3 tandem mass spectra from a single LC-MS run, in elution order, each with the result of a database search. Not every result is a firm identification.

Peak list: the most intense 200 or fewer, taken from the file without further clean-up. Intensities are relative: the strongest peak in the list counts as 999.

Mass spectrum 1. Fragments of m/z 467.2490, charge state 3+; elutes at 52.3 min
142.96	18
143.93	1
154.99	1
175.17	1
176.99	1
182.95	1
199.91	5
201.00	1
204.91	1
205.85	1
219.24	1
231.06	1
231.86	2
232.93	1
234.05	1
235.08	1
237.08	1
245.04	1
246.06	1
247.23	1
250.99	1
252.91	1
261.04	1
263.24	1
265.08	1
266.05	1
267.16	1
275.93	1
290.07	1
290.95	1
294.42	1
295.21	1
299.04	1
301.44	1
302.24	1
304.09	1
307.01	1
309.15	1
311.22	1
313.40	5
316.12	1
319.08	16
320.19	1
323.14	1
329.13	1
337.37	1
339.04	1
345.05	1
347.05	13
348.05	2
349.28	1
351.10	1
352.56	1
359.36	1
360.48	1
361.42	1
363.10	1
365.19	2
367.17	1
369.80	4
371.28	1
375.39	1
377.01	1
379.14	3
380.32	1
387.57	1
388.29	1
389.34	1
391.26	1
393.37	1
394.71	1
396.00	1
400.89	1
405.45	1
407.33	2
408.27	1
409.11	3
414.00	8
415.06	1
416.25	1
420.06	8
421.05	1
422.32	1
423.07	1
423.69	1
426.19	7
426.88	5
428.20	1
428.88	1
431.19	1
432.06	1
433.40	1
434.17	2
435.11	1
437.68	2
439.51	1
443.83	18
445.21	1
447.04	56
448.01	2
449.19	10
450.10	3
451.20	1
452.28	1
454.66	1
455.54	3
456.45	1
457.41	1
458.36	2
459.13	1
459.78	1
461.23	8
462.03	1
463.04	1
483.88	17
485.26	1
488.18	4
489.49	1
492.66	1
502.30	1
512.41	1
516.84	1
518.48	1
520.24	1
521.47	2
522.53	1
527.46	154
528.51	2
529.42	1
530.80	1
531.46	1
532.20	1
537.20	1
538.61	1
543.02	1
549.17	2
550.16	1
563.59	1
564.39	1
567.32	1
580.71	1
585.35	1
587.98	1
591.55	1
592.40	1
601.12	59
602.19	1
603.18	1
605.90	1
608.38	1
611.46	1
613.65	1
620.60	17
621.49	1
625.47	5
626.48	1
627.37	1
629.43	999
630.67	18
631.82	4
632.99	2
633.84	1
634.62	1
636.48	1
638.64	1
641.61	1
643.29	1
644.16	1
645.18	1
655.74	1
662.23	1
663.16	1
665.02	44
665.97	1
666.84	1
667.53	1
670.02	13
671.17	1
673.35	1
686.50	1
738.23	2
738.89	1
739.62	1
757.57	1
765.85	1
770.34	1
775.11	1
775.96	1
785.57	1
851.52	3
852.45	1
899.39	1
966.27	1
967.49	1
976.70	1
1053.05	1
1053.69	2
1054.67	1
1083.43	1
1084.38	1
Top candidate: AAGFSDIIHELAR
Reliability: strong
Could also be: nothing close
PTMs: none; Chemical formula: C62H98N18O19; Share of listed intensity explained: 76%; Protein: Ankyrin repeat domain-containing protein 55 (ANKRD55, Q3KP44); Order not shown by the fragments: S5-R13
What each peak is: 527.46: y9^2 | 601.12: y10^2 | 629.43: y11^2 | 665.02: y12^2

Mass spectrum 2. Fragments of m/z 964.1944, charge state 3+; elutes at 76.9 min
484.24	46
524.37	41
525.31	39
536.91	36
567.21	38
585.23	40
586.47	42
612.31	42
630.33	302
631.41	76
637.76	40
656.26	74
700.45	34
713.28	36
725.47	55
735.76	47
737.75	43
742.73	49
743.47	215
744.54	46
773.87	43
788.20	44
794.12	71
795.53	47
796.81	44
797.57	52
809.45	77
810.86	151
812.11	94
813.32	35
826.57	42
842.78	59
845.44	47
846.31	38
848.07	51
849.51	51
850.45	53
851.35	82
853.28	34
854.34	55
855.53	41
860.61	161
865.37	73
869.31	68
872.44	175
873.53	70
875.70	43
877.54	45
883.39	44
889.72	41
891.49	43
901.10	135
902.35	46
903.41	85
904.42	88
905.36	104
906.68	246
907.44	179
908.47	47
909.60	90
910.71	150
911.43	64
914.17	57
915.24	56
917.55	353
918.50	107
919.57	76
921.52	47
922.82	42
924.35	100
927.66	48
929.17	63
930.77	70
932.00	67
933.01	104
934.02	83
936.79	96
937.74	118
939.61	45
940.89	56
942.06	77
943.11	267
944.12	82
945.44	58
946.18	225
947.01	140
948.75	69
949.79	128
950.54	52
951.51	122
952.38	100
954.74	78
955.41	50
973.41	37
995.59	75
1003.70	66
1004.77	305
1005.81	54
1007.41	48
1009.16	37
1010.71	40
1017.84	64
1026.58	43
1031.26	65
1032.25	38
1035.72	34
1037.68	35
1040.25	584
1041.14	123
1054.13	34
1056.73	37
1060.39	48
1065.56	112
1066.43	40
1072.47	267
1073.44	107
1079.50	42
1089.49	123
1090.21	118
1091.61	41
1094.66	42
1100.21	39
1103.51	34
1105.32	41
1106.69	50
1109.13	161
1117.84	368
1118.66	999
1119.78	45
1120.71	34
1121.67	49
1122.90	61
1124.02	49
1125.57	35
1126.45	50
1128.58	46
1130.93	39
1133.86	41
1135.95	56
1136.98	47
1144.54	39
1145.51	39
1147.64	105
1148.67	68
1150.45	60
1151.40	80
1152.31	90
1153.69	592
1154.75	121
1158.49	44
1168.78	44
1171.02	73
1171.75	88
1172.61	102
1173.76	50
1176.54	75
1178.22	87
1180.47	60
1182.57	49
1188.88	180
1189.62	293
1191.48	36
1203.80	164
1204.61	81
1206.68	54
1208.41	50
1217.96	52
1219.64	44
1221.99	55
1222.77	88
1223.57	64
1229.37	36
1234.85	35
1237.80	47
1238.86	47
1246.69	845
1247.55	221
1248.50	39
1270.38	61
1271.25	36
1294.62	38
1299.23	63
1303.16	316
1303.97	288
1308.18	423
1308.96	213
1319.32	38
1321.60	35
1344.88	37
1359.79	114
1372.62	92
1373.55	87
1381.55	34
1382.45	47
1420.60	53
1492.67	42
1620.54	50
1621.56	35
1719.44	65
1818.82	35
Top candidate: TALLDAAGVASLLTTAEVVVTEIPKEEK with a sodium ion in place of a proton (+21.982 Da) (unlocalised)
Reliability: strong
Could also be: nothing close
Protein: 60 kDa heat shock protein, mitochondrial (HSPD1, P10809)
What each peak is: 585.23: b6 | 630.33: y5 | 631.41: y5 isotope | 656.26: b7 | 713.28: b8 | 743.47: y6 | 744.54: y6 isotope | 810.86: b17^2 | 860.61: b18^2 | 872.44: y7 | 873.53: y7 isotope | 883.39: b10 | 901.10: b19-H2O^2 or y26-H2O^3 | 904.42: y16^2 | 973.41: y8 | 1004.77: y18^2 | 1040.25: y19^2 | 1065.56: b12-H2O or b22-H2O^2 | 1072.47: y9 | 1073.44: y9 isotope | 1089.49: y20^2 | 1109.13: y21-H2O^2 | 1117.84: y21^2 | 1153.69: y22^2 | 1171.75: y10 | 1189.62: y23^2 | 1246.69: y24^2 | 1303.16: y25^2 | 1308.18: b26^2 | 1359.79: y26^2 | 1372.62: b27^2 | 1492.67: y13

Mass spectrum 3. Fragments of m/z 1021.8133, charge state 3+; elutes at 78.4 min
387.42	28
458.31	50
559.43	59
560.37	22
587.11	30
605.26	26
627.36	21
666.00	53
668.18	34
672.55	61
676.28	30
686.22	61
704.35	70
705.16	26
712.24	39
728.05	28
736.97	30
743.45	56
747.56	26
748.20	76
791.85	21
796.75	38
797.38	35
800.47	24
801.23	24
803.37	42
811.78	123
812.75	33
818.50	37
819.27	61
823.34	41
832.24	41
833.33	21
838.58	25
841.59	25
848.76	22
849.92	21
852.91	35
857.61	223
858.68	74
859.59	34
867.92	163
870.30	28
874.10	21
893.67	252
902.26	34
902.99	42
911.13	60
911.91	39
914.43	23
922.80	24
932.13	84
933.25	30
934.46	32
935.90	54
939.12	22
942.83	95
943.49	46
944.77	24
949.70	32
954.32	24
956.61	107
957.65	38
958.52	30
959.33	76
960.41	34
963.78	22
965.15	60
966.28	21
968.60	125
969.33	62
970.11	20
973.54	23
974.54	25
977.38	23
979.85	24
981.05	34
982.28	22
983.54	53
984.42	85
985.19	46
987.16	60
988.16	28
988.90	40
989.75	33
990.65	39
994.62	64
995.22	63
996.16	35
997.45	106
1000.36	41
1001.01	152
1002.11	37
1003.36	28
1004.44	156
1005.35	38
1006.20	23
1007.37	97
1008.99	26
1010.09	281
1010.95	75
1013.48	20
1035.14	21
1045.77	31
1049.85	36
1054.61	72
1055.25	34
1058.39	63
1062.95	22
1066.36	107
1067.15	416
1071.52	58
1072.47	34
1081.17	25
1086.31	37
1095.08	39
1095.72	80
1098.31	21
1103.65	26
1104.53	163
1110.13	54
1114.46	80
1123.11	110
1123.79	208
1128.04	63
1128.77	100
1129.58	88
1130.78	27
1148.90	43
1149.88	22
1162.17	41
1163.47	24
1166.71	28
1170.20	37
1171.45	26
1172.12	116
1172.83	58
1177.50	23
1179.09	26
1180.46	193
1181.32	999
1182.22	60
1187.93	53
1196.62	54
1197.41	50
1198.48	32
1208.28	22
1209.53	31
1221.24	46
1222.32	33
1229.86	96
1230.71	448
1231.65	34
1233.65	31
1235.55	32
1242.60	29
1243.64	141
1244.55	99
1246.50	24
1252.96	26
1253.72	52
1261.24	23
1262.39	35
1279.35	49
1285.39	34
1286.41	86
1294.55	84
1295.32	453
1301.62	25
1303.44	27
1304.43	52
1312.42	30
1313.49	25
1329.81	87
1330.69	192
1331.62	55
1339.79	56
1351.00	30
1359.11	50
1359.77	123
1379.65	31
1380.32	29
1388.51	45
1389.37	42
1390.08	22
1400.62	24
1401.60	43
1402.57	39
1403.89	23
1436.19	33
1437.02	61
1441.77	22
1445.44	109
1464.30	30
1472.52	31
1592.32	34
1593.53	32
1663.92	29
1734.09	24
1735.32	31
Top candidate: unidentified

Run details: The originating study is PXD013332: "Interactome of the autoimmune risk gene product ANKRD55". The sample was obtained from Homo sapiens. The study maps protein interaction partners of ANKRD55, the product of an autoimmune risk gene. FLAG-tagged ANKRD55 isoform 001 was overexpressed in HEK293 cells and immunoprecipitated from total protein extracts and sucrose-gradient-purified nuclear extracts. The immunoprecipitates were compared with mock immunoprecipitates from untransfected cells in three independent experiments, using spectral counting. The sample: strain: HEK293; material: cells; genotype: overexpression of FLAG-ANKRD55 isoform 001; extract: total protein extract, FLAG immunoprecipitate; method: nanoLC-MS/MS, LTQ Orbitrap XL, DDA CID. Protein digestion was performed with trypsin. MS/MS fragmentation: CID. Fragment masses are of low resolution, good to about 0.5 m/z.